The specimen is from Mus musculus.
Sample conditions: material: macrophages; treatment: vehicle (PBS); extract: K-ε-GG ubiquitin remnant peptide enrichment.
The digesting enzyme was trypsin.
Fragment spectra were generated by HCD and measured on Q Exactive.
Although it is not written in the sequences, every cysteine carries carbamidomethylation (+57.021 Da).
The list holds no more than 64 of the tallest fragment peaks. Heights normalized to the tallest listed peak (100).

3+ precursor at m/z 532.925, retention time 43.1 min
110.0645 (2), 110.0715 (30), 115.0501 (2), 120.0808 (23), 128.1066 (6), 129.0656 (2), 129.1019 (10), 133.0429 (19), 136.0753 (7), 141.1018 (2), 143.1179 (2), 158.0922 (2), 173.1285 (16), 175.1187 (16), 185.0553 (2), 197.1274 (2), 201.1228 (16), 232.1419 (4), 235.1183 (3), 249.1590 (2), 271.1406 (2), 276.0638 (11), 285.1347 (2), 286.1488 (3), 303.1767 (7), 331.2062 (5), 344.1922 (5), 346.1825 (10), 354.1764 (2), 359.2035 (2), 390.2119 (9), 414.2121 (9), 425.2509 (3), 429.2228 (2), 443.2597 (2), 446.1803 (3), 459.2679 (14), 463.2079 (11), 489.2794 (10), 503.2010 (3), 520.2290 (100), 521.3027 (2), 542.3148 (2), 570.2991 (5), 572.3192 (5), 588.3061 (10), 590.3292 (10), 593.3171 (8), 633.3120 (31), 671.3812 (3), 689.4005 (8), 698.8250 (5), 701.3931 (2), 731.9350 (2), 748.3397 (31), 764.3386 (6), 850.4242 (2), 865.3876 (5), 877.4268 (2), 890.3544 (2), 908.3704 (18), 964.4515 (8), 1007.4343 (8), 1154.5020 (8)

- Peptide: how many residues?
  Length: 12 residues.

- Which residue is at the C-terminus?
  Arginine (R)

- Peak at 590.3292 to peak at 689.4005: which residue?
  The gap is 99.0713, which matches valine (V), residue mass 99.0684.

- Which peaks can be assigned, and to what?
  175.1187 → y(1)
303.1767 → y(2)
463.2079 → y(3)
520.2290 → y(4)
633.3120 → y(5)
748.3397 → y(6)
908.3704 → y(7)
1007.4343 → y(8)
1154.5020 → y(9)
698.8250 → y(10)²⁺
201.1228 → b(2)
443.2597 → b(3)
590.3292 → b(4)
689.4005 → b(5)
964.4515 → b(7)
158.0922 → y(1)-NH3
286.1488 → y(2)-NH3
446.1803 → y(3)-NH3
503.2010 → y(4)-NH3
890.3544 → y(7)-H2O
425.2509 → b(3)-H2O
572.3192 → b(4)-H2O
671.3812 → b(5)-H2O
173.1285 → a(2)
276.0638 → CD internal
344.1922 → TK(+114.04) internal
390.2119 → K(+114.04)F internal
489.2794 → K(+114.04)FV internal
120.0808 → imm. F
133.0429 → imm. C(cam)

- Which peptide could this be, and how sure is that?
  VTK(+114.04)FVCDLGCQR
Match probability: 0.99

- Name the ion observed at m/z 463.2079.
  Ion y(3) is the peak at m/z 463.2079: the last 3 residues (CQR), charge 1+.

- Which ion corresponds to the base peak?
  What appears at m/z 520.2290 is y(4), namely the last 4 residues (GCQR), charge 1+.

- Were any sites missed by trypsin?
  Missed sites: 0.

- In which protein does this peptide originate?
  2-(3-amino-3-carboxypropyl)histidine synthase subunit 2 (Dph2, Q9CR25), residues 38 to 49.